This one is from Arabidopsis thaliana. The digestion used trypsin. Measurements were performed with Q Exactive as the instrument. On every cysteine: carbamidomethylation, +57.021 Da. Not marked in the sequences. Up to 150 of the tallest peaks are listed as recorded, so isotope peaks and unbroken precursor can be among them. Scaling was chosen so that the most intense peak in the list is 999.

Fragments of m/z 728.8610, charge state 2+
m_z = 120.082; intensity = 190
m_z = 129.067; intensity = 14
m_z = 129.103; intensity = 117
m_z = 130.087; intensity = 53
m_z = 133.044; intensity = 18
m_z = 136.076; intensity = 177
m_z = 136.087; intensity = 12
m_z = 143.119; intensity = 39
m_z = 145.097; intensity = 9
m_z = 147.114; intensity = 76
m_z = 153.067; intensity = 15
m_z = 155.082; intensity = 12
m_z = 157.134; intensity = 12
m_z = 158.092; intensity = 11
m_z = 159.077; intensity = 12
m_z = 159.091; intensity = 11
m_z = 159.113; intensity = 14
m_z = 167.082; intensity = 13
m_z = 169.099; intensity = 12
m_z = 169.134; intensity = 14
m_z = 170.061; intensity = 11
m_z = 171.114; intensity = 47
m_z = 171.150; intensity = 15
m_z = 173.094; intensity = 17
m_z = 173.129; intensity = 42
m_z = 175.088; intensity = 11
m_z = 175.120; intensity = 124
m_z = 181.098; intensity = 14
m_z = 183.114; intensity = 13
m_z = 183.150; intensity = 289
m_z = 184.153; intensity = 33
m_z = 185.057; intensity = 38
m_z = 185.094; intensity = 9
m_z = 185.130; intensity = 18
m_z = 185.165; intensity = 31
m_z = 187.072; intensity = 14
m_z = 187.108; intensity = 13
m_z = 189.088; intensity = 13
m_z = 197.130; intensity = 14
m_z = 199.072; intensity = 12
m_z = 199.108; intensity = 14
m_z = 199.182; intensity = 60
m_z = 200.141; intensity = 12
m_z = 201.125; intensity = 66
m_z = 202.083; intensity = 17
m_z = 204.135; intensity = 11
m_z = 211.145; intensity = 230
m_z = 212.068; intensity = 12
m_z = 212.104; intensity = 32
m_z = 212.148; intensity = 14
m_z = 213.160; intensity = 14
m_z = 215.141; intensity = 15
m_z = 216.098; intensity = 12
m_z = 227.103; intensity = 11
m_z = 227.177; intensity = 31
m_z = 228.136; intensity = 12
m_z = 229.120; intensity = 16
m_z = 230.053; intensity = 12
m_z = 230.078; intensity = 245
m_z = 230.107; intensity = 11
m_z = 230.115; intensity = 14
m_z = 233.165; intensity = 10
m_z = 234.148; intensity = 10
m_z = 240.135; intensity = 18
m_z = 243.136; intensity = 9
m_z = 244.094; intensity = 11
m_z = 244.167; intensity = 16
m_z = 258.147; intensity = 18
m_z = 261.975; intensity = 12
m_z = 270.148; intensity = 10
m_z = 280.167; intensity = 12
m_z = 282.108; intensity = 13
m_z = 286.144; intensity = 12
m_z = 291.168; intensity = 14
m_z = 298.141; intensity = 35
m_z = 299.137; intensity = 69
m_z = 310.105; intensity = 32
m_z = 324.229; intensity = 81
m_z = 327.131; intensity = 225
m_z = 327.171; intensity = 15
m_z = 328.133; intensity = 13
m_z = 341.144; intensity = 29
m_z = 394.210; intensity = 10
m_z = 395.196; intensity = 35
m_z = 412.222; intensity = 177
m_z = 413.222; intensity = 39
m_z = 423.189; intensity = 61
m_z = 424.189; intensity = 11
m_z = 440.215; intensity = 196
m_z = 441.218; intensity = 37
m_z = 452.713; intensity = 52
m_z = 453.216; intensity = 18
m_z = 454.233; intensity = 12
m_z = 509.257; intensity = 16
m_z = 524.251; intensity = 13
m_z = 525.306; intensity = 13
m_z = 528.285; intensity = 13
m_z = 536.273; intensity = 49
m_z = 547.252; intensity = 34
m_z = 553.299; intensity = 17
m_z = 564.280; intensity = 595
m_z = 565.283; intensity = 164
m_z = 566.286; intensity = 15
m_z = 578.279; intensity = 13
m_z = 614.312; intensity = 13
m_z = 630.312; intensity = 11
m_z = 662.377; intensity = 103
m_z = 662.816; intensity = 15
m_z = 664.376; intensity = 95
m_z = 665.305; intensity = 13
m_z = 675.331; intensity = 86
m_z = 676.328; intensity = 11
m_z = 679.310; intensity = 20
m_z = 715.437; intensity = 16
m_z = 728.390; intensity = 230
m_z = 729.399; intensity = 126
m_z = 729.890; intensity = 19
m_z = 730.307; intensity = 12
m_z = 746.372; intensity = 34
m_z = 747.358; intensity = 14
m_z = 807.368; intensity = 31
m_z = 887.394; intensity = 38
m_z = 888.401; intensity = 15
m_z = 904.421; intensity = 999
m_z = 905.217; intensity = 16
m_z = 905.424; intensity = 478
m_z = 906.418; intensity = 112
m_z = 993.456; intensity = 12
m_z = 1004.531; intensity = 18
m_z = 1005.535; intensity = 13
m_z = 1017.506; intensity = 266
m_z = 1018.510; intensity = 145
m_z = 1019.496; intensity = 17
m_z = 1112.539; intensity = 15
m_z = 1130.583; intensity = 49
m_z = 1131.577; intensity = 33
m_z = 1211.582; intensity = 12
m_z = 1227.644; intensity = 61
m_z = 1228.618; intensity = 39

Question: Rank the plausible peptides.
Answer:
1. DNPILPQDPYER (prob. 99%)

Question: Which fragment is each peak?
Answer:
immonium Y: 136.076
y1-NH3+: 158.092
y1+: 175.120
PI-CO internal: 183.150
PI-CO internal M+1: 184.153
IL-CO internal: 199.182
a2+: 202.083
PI internal: 211.145
b2-H2O+: 212.068
NP internal: 212.104
PI internal M+1: 212.148
QD-CO internal: 216.098
IL internal: 227.177
b2+: 230.078
QD internal: 244.094
a3+: 299.137
b3-NH3+: 310.105
PIL internal: 324.229
b3+: 327.131
b3+ M+1: 328.133
PQD internal: 341.144
a4+: 412.222
a4+ M+1: 413.222
b4-NH3+: 423.189
b4-NH3+ M+1: 424.189
b4+: 440.215
b4+ M+1: 441.218
y7++: 452.713
y7++ M+1: 453.216
LPQD internal: 454.233
y8++: 509.257
a5+: 525.306
b5-NH3+: 536.273
y4-NH3+: 547.252
b5+: 553.299
y4+: 564.280
y4+ M+1: 565.283
y4+ M+2: 566.286
y5+: 679.310
PQDPYE internal: 730.307
y6+: 807.368
y7-NH3+: 887.394
y7-NH3+ M+1: 888.401
y7+: 904.421
y7+ M+1: 905.424
y8+: 1017.506
y8+ M+1: 1018.510
y9+: 1130.583
y9+ M+1: 1131.577
y10+: 1227.644

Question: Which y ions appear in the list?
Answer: y1, y4, y5, y6, y7, y8, y9 and y10.

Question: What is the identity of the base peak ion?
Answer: Identity of m/z 904.421: y7+ - the last 7 residues (PQDPYER), charge 1+.

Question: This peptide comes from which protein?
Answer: Glutathione S-transferase U7 (GSTU7, Q9ZW24), residues 85 to 96; number of other genes with the same peptide: 2.

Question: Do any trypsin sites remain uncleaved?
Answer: The peptide contains none.